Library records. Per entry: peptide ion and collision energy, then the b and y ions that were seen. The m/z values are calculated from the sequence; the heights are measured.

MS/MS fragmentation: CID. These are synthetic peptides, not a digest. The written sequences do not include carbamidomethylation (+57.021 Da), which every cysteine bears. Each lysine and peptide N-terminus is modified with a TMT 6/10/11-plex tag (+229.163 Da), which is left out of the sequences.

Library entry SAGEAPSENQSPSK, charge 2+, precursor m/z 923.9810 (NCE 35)
317.202 60 b1
376.276 100 y1
388.239 90 b2
445.261 110 b3
463.308 40 y2
560.361 569 y3
574.303 779 b4
601.814 40 y9 2+
637.333 20 y10 2+
645.341 699 b5
647.393 280 y4
742.393 40 b6
775.451 60 y5
829.425 60 b7
889.494 290 y6
958.468 230 b8
1018.537 50 y7
1072.511 110 b9
1105.569 60 y8
1200.569 200 b10
1202.621 999 y9
1273.659 430 y10
1287.601 310 b11
1384.654 20 b12
1402.701 40 y11
1459.723 140 y12
1471.686 50 b13
1530.760 90 y13

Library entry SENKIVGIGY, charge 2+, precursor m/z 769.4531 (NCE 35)
317.202 20 b1
446.245 60 b2
508.277 20 y5
515.818 360 b5 2+
560.288 30 b3
565.353 659 b6 2+
593.863 999 b7 2+
621.361 10 y6
650.405 829 b8 2+
678.916 400 b9 2+
917.546 50 b4
978.619 20 y7
1030.630 80 b5
1092.661 70 y8
1129.698 40 b6
1186.720 20 b7
1221.704 20 y9

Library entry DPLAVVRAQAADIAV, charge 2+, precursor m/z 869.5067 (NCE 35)
345.197 180 b1
490.808 10 b7 2+
555.334 20 b3
590.356 20 b9 2+
625.875 20 b10 2+
626.371 60 b4
661.393 40 b11 2+
697.412 20 y14 2+
718.907 999 b12 2+
725.440 50 b5
775.449 260 b13 2+
810.967 320 b14 2+
824.508 30 b6
914.505 20 y9
1013.574 30 y10
1112.642 30 y11
1183.679 20 y12
1393.816 260 y14

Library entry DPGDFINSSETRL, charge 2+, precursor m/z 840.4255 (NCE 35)
345.197 609 b1
346.682 60 y6 2+
389.251 150 y3
442.250 10 b2
499.271 20 b3
605.325 30 y5
614.298 729 b4
668.331 40 y12 2+
692.357 60 y6
761.367 140 b5
774.878 270 b12 2+
806.400 90 y7
874.451 90 b6
919.484 70 y8
988.494 60 b7
1066.553 759 y9
1075.526 20 b8
1162.558 30 b9
1181.580 30 y10
1238.601 10 y11
1291.600 170 b10
1335.654 999 y12